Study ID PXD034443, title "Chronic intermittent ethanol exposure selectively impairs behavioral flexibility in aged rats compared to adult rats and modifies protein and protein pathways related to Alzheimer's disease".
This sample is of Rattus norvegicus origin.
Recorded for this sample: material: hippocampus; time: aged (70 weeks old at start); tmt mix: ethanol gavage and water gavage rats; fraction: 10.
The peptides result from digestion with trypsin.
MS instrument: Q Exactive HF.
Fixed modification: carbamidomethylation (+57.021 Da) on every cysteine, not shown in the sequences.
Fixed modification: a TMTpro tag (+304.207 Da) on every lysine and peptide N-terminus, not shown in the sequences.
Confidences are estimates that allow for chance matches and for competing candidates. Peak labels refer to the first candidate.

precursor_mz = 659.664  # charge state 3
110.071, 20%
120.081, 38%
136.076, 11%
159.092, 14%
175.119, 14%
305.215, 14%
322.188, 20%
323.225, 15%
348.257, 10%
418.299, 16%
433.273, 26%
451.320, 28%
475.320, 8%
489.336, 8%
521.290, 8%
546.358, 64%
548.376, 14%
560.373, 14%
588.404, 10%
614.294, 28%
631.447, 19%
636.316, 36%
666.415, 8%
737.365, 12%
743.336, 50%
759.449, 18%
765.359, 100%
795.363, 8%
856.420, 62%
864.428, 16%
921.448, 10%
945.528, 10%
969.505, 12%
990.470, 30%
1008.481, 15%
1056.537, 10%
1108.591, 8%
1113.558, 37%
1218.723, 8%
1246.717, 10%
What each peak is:
- y1, 175.12
- y2, 322.19
- y4, 614.29
- y5, 743.34
- y6, 856.42
- y7, 969.51
- y8, 1056.54
- y9, 1113.56
- b2, 521.29
- b3, 636.32
- b4, 765.36
- b5, 864.43
- b6, 921.45
- b7, 1008.48
- b7-18, 990.47
- a4, 737.37
- immonium F, 120.08
- immonium Y, 136.08
- intact tag, 305.22
Match: SEDEVGSLIEYEFR
Confidence: 99%
Share of listed intensity explained: 61%
Bonds covered: 11 of 13
Source protein: Integrin subunit alpha 6 (Itga6, A0ABK0LL92)
Position in protein: 861-874
Species: Rattus norvegicus
Observed mass: 1975.970 Da
Order not fixed by the main ion series: S1-E2, Y11-E12